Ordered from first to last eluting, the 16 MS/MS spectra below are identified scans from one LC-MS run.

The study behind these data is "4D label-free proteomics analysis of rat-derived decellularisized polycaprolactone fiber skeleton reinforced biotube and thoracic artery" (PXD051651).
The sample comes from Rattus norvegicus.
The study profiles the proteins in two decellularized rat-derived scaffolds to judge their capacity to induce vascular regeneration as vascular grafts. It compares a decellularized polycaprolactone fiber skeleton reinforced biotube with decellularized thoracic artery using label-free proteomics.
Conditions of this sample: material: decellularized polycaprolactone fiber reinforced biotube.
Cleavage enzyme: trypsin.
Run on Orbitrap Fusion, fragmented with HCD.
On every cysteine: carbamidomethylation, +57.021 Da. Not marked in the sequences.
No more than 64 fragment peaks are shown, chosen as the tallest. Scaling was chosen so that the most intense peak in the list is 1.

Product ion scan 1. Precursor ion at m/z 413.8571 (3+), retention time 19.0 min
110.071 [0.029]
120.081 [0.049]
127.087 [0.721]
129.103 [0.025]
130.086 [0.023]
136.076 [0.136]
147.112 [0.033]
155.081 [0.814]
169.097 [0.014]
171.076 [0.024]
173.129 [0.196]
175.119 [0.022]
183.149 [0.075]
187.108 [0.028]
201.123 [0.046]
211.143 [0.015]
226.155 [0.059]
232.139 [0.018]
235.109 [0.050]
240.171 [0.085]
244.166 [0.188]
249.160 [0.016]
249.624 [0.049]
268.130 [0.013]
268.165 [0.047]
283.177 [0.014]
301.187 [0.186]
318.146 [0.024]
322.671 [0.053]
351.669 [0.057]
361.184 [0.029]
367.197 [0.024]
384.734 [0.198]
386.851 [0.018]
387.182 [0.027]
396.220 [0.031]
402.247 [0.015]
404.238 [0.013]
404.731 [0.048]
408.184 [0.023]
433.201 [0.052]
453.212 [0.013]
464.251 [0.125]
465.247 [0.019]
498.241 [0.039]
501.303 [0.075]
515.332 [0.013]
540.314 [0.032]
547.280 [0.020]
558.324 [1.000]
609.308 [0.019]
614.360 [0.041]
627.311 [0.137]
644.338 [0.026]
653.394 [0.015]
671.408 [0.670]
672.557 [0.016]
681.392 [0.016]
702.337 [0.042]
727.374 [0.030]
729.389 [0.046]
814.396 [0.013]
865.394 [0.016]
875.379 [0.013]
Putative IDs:
1. M(ox)NLYGFHEGR: strong, 90%
Precursor mass error: -0.6 ppm
Fragment ions:
ion	m/z
y1	175.119
y2	232.139
y3	361.184
y4	498.241
y4 2+	249.624
y6	702.337
y6 2+	351.669
y7	865.394
y7 2+	433.201
p-NH3 3+	408.184
imm(H)	110.071
imm(F)	120.081
imm(Y)	136.076
Probably co-isolated: GPIGSIGPK, 2+, precursor 413.24. Ions: y1 147.112, b2 155.081, y2 244.166, b3 268.165, y3 301.187, y5 501.303, y6 558.324, y7 671.408

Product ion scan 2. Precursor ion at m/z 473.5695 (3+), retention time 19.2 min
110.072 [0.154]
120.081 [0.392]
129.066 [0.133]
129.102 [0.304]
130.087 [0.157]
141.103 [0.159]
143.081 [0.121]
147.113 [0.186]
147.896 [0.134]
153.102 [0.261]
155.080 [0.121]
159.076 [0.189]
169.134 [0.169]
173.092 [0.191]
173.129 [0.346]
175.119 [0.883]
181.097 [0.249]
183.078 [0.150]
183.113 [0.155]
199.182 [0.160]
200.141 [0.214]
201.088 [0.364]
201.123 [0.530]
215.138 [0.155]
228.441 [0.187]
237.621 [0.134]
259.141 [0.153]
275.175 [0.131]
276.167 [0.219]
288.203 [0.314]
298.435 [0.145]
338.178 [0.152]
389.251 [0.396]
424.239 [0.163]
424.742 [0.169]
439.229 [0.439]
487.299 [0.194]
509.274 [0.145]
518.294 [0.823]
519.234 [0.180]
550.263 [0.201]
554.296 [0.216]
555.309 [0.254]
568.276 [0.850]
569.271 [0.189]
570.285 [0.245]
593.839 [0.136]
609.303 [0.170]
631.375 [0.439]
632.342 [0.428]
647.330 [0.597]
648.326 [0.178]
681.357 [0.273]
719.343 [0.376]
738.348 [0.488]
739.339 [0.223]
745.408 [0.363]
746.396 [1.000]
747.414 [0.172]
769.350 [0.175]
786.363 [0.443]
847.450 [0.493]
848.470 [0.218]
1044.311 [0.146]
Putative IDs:
1. ISHAAEELETYR: very strong, 99%
Precursor mass error: +2.1 ppm
Fragment ions:
ion	m/z
y1	175.119
y3	439.229
y4	568.276
y5	681.357
b2	201.123
b3	338.178
b6	609.303
b7	738.348
y4-H2O	550.263
b2-H2O	183.113
a2	173.129
imm(H)	110.072

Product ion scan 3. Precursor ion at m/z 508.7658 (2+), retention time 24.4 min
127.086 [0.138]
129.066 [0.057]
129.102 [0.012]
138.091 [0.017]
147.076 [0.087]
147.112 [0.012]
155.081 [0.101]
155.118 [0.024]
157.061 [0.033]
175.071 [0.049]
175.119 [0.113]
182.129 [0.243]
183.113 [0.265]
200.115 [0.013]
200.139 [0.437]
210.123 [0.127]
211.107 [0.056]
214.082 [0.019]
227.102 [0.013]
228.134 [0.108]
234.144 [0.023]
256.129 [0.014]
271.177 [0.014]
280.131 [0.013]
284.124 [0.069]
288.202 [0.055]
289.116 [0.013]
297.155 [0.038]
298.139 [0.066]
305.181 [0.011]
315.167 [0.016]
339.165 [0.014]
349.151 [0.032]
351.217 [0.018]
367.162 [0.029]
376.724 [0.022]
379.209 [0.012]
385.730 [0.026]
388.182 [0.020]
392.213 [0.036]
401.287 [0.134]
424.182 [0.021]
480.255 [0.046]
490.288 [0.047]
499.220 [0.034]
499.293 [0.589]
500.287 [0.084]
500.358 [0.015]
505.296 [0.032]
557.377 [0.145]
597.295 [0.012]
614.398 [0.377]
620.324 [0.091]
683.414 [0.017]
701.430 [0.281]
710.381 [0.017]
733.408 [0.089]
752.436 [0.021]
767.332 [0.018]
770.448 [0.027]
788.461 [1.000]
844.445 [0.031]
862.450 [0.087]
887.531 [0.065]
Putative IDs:
1. GPELDISASK: strong, 90%
Precursor mass error: -1.5 ppm
Fragment ions:
ion	m/z
y1	147.112
y2	234.144
y3	305.181
y4	392.213
y5	505.296
y6	620.324
y7	733.408
y8	862.450
y9 2+	480.255
b2	155.081
b3	284.124
y1-H2O	129.102
y8-H2O	844.445
a2	127.086
a3	256.129
Probably co-isolated: QVSSGGVLLR, 2+, precursor 508.30. Ions: y1 175.119, b2 228.134, y2 288.202, b3 315.167, y3 401.287, y4 500.358, y5 557.377, y6 614.398, y7 701.430, y8 788.461, y9 887.531

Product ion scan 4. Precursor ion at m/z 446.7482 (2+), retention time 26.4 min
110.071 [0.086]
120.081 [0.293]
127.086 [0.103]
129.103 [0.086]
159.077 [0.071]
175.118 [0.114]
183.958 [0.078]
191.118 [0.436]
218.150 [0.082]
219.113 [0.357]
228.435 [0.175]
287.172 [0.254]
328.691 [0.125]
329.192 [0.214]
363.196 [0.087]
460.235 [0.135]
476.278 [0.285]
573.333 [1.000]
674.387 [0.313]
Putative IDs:
1. AFTPLSTR: very strong, 99%
Precursor mass error: +0.5 ppm
Fragment ions:
ion	m/z
y1	175.118
y3	363.196
y4	476.278
y5	573.333
y5 2+	287.172
y6	674.387
b2	219.113
y6-H2O 2+	328.691
a2	191.118
imm(F)	120.081

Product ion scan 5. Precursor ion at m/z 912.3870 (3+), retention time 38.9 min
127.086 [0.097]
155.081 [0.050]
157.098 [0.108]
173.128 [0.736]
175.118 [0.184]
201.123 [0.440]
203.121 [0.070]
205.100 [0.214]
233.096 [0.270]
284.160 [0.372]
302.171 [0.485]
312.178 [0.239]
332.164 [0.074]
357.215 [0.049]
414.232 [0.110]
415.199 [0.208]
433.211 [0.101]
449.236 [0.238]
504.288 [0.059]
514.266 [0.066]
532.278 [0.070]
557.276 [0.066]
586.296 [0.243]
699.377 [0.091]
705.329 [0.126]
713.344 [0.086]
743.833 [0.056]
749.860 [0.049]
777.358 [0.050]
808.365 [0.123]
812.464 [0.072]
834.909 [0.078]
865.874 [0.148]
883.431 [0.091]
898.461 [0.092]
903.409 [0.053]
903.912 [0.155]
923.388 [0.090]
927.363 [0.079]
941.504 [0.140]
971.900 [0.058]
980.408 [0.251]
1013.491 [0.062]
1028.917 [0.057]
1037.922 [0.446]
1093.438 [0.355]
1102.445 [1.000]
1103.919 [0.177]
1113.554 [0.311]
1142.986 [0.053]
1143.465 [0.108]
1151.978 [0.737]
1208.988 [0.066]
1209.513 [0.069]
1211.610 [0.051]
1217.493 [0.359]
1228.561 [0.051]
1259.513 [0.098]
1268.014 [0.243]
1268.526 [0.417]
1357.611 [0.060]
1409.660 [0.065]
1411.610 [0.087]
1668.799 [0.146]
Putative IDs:
1. SLTMVEDNDDEEEDGDELLHHHR: very strong, 99%
Precursor mass error: -0.8 ppm
Fragment ions:
ion	m/z
y1	175.118
y2	312.178
y3	449.236
y4	586.296
y5	699.377
y6	812.464
y7	941.504
y9	1113.554
y9 2+	557.276
y10	1228.561
y11	1357.611
y12 2+	743.833
y13 2+	808.365
y14 2+	865.874
y15 2+	923.388
y16 2+	980.408
y17 2+	1037.922
y18 2+	1102.445
y19 2+	1151.978
y20 2+	1217.493
y21 2+	1268.014
b2	201.123
b3	302.171
b4	433.211
b5	532.278
y16-NH3 2+	971.900
y17-H2O 2+	1028.917
y18-H2O 2+	1093.438
y19-H2O 2+	1142.986
y19-NH3 2+	1143.465
y20-NH3 2+	1208.988
y21-NH3 2+	1259.513
b3-H2O	284.160
b4-H2O	415.199
b5-H2O	514.266
a2	173.128
a5	504.288
internal TM-CO	205.100
internal TM	233.096
internal TMV	332.164
y21 2+ isotope	1268.526

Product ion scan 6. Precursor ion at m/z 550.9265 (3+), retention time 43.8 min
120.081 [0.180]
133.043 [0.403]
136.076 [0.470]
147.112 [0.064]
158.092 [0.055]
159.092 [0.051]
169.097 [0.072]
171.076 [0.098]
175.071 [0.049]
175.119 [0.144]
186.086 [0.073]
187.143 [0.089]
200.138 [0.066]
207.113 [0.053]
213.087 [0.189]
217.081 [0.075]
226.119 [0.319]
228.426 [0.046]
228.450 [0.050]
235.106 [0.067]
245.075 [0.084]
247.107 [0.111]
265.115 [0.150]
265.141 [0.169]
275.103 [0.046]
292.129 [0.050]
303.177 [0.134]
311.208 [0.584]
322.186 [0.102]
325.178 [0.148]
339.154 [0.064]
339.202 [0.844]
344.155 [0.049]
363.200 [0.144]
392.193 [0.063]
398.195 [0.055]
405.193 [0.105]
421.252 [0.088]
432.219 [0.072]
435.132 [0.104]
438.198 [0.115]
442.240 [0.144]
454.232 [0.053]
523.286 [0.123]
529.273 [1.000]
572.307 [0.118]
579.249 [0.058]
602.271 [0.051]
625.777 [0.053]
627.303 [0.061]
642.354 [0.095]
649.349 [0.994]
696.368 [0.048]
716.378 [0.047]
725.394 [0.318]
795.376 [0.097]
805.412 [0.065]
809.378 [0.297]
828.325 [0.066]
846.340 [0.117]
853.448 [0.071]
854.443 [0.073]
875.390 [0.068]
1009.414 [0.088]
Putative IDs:
1. DSGQLTDEYLPEQR: very strong, 99%
Precursor mass error: +2.6 ppm
Fragment ions:
ion	m/z
y1	175.119
y2	303.177
y3	432.219
y4	529.273
y4 2+	265.141
y5	642.354
y6	805.412
b6	602.271
b8	846.340
b9	1009.414
y1-NH3	158.092
b8-H2O	828.325
a2	175.071
imm(Y)	136.076

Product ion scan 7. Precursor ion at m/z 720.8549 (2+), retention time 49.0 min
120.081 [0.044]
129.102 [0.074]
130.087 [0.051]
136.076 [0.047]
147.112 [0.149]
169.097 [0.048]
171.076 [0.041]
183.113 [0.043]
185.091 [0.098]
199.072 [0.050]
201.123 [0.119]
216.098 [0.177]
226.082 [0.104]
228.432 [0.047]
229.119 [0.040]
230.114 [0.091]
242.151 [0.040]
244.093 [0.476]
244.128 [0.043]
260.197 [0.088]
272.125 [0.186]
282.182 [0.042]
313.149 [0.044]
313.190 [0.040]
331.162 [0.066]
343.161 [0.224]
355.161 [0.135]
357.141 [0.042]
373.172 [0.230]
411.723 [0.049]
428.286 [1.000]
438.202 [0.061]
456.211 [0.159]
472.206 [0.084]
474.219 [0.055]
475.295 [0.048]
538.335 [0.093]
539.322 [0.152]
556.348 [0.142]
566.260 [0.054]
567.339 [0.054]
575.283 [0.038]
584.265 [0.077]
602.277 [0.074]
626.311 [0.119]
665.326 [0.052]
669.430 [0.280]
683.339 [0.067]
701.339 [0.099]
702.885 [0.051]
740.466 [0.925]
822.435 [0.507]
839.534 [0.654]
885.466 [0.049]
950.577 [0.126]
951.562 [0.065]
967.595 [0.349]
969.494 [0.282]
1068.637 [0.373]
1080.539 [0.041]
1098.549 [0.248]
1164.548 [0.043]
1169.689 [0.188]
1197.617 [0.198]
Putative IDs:
1. NEVEFPVSQYTK: very strong, 99%
Precursor mass error: +1.4 ppm
Fragment ions:
ion	m/z
y1	147.112
y5	626.311
y7	822.435
y7 2+	411.723
y8	969.494
y9	1098.549
y10	1197.617
b2	244.093
b3	343.161
b4	472.206
y1-H2O	129.102
y1-NH3	130.087
y9-H2O	1080.539
b2-H2O	226.082
a2	216.098
internal PVSQY	575.283
imm(F)	120.081
imm(Y)	136.076
Probably co-isolated: GDVTTQVALQPALK, 2+, precursor 720.91. Ions: y2 260.197, b3 272.125, b4 373.172, y4 428.286, b5 474.219, y5 556.348, b6 602.277, y6 669.430, y7 740.466, y8 839.534, b9 885.466, y9 967.595, y10 1068.637, y11 1169.689

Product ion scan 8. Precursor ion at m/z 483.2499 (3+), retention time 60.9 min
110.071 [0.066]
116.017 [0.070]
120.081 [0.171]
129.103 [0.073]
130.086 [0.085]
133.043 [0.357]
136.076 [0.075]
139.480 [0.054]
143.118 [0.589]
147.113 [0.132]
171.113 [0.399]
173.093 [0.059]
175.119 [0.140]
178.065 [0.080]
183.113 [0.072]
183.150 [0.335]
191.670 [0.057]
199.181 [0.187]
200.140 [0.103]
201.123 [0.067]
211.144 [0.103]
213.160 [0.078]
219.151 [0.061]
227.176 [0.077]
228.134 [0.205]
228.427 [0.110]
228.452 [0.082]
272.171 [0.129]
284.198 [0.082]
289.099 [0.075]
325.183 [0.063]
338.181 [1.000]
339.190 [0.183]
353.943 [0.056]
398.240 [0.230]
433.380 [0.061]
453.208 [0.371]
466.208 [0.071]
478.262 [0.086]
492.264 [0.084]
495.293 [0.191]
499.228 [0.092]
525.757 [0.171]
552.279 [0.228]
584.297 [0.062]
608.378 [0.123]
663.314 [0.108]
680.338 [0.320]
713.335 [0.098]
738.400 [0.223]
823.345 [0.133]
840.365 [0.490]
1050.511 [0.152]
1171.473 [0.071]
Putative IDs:
1. AVLNPLCQVDYR: very strong, 99%
Precursor mass error: -0.7 ppm
Fragment ions:
ion	m/z
y1	175.119
y2	338.181
y3	453.208
y4	552.279
y5	680.338
y6	840.365
y8	1050.511
y8 2+	525.757
b2	171.113
b3	284.198
b4	398.240
b5	495.293
b6	608.378
y5-NH3	663.314
y6-NH3	823.345
b5-NH3	478.262
a2	143.118
internal PL-CO	183.150
internal LN-CO	200.140
internal PL	211.144
internal VL	213.160
internal LN	228.134
internal CQ	289.099
imm(C(cam))	133.043
imm(Y)	136.076

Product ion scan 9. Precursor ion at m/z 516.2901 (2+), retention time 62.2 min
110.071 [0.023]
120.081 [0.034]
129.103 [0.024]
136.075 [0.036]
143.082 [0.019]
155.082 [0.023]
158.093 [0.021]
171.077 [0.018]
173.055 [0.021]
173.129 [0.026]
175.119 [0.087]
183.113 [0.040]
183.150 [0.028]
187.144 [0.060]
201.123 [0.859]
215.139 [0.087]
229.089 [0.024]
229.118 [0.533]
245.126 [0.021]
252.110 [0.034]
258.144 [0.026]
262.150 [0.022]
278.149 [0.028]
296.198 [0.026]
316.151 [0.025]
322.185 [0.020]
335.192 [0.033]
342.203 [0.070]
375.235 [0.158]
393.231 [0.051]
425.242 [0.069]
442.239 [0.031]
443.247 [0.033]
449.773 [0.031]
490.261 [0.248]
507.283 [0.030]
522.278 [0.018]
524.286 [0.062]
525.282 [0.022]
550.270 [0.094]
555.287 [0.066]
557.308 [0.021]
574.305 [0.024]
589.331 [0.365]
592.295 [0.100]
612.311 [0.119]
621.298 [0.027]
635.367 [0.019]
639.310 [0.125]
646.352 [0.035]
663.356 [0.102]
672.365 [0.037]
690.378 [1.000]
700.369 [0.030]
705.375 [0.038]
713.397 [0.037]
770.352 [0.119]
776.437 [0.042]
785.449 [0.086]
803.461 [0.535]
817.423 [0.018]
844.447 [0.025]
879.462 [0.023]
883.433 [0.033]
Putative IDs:
1. DLLTVDLSR: very strong, 99%
Precursor mass error: -0.2 ppm
Fragment ions:
ion	m/z
y1	175.119
y2	262.150
y3	375.235
y4	490.261
y5	589.331
y6	690.378
y7	803.461
b2	229.118
b3	342.203
b4	443.247
y1-NH3	158.093
y2-NH3	245.126
y6-H2O	672.365
y7-H2O	785.449
y7-H2O 2+	393.231
y8-H2O 2+	449.773
b4-H2O	425.242
a2	201.123
p-H2O 2+	507.283
internal LT-CO	187.144
internal LT	215.139
internal TVD	316.151

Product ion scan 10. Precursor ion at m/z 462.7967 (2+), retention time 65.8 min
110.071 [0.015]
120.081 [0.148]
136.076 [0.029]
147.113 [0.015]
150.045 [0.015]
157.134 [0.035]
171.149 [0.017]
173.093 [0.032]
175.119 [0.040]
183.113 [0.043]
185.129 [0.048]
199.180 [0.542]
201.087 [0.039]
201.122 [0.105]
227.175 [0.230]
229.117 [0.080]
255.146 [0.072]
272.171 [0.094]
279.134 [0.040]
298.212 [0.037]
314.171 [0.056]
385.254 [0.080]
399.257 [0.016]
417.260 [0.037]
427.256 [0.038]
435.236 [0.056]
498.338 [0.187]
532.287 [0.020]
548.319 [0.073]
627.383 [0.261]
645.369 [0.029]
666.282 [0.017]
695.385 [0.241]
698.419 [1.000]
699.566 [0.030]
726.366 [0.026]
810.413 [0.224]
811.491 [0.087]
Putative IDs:
1. LLAELIPR: very strong, 99%
Precursor mass error: -1.7 ppm
Fragment ions:
ion	m/z
y1	175.119
y2	272.171
y3	385.254
y4	498.338
y5	627.383
y6	698.419
y7	811.491
b2	227.175
b3	298.212
b4	427.256
y2-NH3	255.146
a2	199.180
a4	399.257
internal LA-CO	157.134
internal AE-CO	173.093
internal LA	185.129
internal AE	201.087
internal LAE	314.171

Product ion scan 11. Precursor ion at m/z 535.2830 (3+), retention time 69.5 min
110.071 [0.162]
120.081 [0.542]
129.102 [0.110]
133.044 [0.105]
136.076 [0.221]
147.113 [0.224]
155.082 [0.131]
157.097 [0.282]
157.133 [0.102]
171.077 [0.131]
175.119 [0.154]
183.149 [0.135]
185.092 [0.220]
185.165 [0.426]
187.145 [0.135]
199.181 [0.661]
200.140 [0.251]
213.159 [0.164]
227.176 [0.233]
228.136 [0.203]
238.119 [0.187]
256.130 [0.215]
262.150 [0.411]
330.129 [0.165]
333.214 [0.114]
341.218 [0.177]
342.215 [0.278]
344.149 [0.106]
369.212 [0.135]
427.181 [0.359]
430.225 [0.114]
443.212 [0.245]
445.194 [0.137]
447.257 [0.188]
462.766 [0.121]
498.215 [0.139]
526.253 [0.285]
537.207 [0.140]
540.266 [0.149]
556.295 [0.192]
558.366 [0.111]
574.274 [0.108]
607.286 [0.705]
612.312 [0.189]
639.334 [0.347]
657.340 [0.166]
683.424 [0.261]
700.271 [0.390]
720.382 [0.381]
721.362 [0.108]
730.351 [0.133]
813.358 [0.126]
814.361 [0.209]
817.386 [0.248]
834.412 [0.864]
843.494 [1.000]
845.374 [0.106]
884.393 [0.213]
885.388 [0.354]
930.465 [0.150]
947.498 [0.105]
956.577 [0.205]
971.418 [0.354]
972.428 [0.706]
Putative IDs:
1. IVDDLTINLCNSVK: very strong, 99%
Precursor mass error: -1.0 ppm
Fragment ions:
ion	m/z
y1	147.113
y3	333.214
y4	447.257
y5	607.286
y6	720.382
y7	834.412
y8	947.498
b2	213.159
b4	443.212
b5	556.295
b6	657.340
y1-H2O	129.102
y4-NH3	430.225
y7-NH3	817.386
y8-NH3	930.465
b6-H2O	639.334
a2	185.165
internal VDD	330.129
internal INL	341.218
internal DDLT	445.194
imm(C(cam))	133.044

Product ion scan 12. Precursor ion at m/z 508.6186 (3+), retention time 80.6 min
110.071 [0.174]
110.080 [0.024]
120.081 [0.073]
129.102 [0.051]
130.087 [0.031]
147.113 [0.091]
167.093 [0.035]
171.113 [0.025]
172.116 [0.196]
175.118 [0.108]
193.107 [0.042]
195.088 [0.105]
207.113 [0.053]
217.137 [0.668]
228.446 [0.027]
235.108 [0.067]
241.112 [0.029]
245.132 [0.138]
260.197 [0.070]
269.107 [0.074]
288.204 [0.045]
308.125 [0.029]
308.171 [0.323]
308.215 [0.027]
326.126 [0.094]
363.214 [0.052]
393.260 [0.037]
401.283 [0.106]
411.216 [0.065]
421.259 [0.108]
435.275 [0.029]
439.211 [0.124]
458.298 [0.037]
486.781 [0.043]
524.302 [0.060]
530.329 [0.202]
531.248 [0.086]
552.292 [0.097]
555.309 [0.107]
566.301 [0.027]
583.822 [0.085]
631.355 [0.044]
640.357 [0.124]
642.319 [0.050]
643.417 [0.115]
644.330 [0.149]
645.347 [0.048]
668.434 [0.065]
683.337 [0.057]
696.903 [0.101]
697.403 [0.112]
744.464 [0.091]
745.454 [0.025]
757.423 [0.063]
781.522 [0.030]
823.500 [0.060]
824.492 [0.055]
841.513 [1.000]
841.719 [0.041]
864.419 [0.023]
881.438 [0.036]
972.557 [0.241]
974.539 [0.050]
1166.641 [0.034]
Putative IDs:
1. MLLGHMPTIELLR: very strong, 99%
Precursor mass error: -1.6 ppm
Fragment ions:
ion	m/z
y1	175.118
y2	288.204
y3	401.283
y4	530.329
y5	643.417
y6	744.464
y7	841.513
y7 2+	421.259
y8	972.557
y8 2+	486.781
y9 2+	555.309
y10	1166.641
y10 2+	583.822
y11 2+	640.357
y12 2+	696.903
b2	245.132
b5	552.292
b6	683.337
b8	881.438
y7-H2O	823.500
y7-NH3	824.492
y11-H2O 2+	631.355
a2	217.137
a5	524.302
internal GH-CO	167.093
internal LG	171.113
internal GH	195.088
internal HM-CO	241.112
internal HM	269.107
internal LGH	308.171
internal GHM	326.126
internal LGHM	439.211
imm(H)	110.071
y12 2+ isotope	697.403

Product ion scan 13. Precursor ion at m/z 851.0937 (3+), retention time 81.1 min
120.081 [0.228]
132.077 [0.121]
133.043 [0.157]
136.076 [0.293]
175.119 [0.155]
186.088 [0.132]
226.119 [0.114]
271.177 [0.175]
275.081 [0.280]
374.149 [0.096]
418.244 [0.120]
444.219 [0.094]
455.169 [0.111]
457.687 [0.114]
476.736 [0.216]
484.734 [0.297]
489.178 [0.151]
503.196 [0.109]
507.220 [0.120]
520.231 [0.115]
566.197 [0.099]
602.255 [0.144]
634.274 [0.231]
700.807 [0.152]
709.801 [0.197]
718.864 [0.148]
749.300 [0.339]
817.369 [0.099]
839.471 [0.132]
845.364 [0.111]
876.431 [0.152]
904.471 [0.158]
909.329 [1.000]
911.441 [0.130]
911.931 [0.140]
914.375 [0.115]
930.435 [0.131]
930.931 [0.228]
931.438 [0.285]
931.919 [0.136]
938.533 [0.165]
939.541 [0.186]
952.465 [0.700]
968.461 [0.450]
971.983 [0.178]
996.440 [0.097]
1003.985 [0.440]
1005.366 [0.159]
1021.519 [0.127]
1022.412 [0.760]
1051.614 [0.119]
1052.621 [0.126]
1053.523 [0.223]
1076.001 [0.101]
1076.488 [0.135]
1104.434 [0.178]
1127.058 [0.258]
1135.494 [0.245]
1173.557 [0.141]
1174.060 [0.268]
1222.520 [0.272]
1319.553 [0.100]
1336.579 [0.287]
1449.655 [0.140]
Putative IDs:
1. GAGLFVGQAGAADPDKFQGM(ox)ISELR: strong, 90%
Precursor mass error: +2.2 ppm
Fragment ions:
ion	m/z
y1	175.119
y12 2+	718.864
y17 2+	911.441
y19 2+	1003.985
y20 2+	1053.523
y21 2+	1127.058
b3	186.088
y2-NH3	271.177
y19-CH4SO 2+	971.983
y20-CH4SO 2+	1021.519
imm(F)	120.081
Probably co-isolated: NCVDINECVLNSLLCDNGQCR, 3+, precursor 851.70. Ions: b2 275.081, b3 374.149, b4 489.178, y4 520.231, y5 634.274, y6 749.300, y7 909.329, y8 1022.412, y9 1135.494, y11 1336.579, y12 1449.655

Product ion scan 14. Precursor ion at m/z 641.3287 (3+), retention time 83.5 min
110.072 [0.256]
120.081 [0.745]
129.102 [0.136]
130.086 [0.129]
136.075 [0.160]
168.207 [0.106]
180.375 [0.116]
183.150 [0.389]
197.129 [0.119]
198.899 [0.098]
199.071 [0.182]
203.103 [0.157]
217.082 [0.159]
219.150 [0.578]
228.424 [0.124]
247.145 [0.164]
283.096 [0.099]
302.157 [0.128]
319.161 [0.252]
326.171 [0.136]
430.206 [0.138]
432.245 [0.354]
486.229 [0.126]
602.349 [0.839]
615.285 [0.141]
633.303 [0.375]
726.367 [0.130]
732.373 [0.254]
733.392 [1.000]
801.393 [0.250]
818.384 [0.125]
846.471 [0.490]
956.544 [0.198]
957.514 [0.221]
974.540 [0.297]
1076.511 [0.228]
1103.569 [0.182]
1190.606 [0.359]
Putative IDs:
1. FVGGSGQVSEQIMGLLGDK: very strong, 99%
Precursor mass error: +1.4 ppm
Fragment ions:
ion	m/z
y3	319.161
y4	432.245
y6	602.349
y7	733.392
y8	846.471
y9	974.540
y10	1103.569
y11	1190.606
b2	247.145
b7	633.303
b8	732.373
b11	1076.511
y1-H2O	129.102
y1-NH3	130.086
y9-NH3	957.514
b5-H2O	430.206
b7-H2O	615.285
b9-H2O	801.393
a2	219.150
internal SE-H2O	199.071
internal SE	217.082
imm(F)	120.081

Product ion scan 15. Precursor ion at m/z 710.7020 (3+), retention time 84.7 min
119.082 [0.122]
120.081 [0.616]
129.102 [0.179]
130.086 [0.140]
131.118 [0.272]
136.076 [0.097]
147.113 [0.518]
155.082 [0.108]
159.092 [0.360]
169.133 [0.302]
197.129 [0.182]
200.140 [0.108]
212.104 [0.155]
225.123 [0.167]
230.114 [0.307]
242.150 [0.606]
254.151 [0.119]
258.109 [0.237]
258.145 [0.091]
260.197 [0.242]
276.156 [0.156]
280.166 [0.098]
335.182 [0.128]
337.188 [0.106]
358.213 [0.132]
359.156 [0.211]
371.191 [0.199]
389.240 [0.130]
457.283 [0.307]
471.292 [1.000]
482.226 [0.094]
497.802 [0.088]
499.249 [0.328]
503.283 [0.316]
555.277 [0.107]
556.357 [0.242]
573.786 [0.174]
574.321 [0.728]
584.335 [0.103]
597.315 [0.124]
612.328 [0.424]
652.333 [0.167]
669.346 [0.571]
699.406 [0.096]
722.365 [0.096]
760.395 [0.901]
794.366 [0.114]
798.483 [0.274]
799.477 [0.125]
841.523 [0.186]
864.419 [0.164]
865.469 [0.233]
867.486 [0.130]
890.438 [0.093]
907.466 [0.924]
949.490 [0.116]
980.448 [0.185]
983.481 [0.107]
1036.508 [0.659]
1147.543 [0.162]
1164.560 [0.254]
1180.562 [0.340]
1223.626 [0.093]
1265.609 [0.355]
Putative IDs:
1. LQEQLGPVTQEFWANLEK: very strong, 99%
Precursor mass error: +2.3 ppm
Fragment ions:
ion	m/z
y1	147.113
y2	276.156
y3	389.240
y4	503.283
y5	574.321
y6	760.395
y7	907.466
y8	1036.508
y9	1164.560
y10	1265.609
b2	242.150
b3	371.191
b4	499.249
b5	612.328
b6	669.346
b8	865.469
b11	1223.626
y1-H2O	129.102
y1-NH3	130.086
y2-H2O	258.145
y7-NH3	890.438
y9-NH3	1147.543
y9-H2O 2+	573.786
y12-H2O 2+	722.365
b2-NH3	225.123
b4-NH3	482.226
b6-NH3	652.333
b9-NH3	949.490
a5	584.335
internal GP	155.082
internal PV-CO	169.133
internal PV	197.129
internal TQ-H2O	212.104
internal TQ	230.114
internal GPV	254.151
internal QE	258.109
internal TQE	359.156
internal PVTQE	555.277
imm(F)	120.081
imm(W)	159.092

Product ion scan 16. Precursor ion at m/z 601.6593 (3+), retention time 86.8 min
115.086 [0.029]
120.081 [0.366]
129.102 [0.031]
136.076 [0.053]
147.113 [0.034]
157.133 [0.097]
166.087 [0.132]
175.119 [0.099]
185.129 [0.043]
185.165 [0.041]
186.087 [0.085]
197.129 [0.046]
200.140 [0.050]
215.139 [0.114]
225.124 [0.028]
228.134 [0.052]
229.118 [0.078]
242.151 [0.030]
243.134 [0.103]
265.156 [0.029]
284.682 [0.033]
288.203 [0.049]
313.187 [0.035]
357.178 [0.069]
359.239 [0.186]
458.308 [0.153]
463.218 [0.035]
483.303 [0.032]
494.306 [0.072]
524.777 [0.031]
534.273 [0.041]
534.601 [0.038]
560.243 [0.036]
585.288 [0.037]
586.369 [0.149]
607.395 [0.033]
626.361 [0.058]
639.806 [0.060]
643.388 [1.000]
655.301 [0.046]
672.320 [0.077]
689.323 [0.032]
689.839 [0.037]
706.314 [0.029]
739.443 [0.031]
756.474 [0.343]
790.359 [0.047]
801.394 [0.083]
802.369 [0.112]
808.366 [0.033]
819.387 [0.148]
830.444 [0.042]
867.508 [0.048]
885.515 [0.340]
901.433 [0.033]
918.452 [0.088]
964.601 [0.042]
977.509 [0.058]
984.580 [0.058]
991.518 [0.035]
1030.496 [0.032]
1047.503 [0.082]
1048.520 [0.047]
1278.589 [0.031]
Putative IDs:
1. LENIDSFVELGQVALR: very strong, 99%
Precursor mass error: -0.7 ppm
Fragment ions:
ion	m/z
y1	175.119
y2	288.203
y3	359.239
y4	458.308
y5	586.369
y6	643.388
y7	756.474
y8	885.515
y9	984.580
b2	243.134
b3	357.178
b5	585.288
b6	672.320
b7	819.387
b8	918.452
b9	1047.503
y6-NH3	626.361
y7-NH3	739.443
y8-H2O	867.508
b2-H2O	225.124
b7-NH3	802.369
b8-NH3	901.433
a2	215.139
internal AL-CO	157.133
internal AL	185.129
internal GQ	186.087
internal NI-CO	200.140
internal NI	228.134
internal ID	229.118
internal IDSF	463.218
imm(F)	120.081